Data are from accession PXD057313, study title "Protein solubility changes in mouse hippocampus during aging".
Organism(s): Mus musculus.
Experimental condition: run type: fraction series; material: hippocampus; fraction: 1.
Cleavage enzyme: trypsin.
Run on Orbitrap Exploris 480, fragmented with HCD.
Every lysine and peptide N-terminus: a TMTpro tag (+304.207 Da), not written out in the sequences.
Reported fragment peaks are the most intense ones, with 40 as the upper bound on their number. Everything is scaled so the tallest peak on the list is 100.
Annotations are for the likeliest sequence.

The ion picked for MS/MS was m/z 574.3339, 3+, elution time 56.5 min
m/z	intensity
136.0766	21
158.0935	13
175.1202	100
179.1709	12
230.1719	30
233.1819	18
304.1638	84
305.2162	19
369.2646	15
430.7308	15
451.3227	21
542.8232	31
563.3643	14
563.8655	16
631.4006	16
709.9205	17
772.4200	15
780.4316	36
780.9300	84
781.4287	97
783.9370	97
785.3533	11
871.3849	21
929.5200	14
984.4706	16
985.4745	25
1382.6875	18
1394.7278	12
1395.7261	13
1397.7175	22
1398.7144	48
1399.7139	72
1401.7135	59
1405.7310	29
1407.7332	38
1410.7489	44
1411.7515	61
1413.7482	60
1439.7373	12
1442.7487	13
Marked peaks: y1 +R 175.1202; y2 +E 304.1638; y7 871.3849; y8 +I 984.4706; b1++ +K 369.2646; b5++ 563.3643; y1-NH3 158.0935; immonium Y 136.0766; intact tag 305.2162; b5++ iso1 563.8655
Call: KISTSYEER 99%
Mods: only the fixed ones
Theoretical neutral mass: 1719.9652 Da
Error: +8.5 ppm
Matched intensity: 23%
Bond coverage: 5 of 8
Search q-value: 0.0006
From protein: WD repeat-containing protein 7 (Wdr7, Q920I9)
Neutral mass: 1719.980 Da
Stretches of unproven order: S3-S5, Y6-E7